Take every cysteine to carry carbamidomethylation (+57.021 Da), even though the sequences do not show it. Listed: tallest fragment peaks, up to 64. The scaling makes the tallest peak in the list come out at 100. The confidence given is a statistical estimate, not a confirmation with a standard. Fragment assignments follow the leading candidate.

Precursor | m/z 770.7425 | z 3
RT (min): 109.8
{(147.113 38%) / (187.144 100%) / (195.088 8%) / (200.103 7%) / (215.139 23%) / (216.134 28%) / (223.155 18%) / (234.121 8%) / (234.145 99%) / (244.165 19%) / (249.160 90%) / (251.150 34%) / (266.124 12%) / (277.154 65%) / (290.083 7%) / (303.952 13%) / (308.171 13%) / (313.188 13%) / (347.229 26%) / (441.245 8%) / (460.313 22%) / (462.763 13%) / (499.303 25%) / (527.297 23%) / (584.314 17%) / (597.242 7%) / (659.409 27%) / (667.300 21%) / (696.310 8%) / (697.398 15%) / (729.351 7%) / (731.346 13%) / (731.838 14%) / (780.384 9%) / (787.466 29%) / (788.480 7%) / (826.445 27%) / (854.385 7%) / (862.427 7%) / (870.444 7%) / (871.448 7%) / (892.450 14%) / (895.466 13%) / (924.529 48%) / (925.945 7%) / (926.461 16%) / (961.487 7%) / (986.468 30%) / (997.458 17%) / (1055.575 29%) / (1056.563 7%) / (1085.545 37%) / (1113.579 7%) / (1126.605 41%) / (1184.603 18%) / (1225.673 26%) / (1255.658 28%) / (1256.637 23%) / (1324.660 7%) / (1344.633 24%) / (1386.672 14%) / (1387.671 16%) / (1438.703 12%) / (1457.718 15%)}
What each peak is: y_1 (147.113), y_2 (234.145), y_3 (347.229), y_4 (460.313), y_6 (659.409), y_7 (787.466), y_8 (924.529), y_8^2 (462.763), y_9 (1055.575), y_10 (1126.605), y_11 (1225.673), b_2 (277.154), b_4 (527.297), b_5 (584.314), b_6 (697.398), b_7 (826.445), b_8 (986.468), b_9 (1085.545), b_10 (1184.603), b_11 (1255.658), b_16^2 (925.945), y_2-H2O (216.134), a_2 (249.160), a_4 (499.303), HG internal (195.088), QA internal (200.103), LH-CO internal (223.155), LH internal (251.150), HQ internal (266.124), EC internal (290.083), LHG internal (308.171), AQL internal (313.188), QAQL internal (441.245)
Proposed sequence: YLLHGLECVVAMHQAQLISK
Confidence: confident, 99%
Modifications: only the fixed ones
Chemical formula: C103H168N28O28S2
Theoretical neutral mass: 2309.2024 Da
Mass error: +1.4 ppm
Backbone bonds with an ion: 16 of 19
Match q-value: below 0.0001
Species: Homo sapiens

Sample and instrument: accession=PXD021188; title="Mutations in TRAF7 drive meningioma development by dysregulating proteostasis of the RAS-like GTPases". Material from Homo sapiens was analysed. The sample: material: primary meningeal cells; extract: tryptic digest, total proteome. The digest was prepared with trypsin. Instrument for these spectra: Q Exactive HF.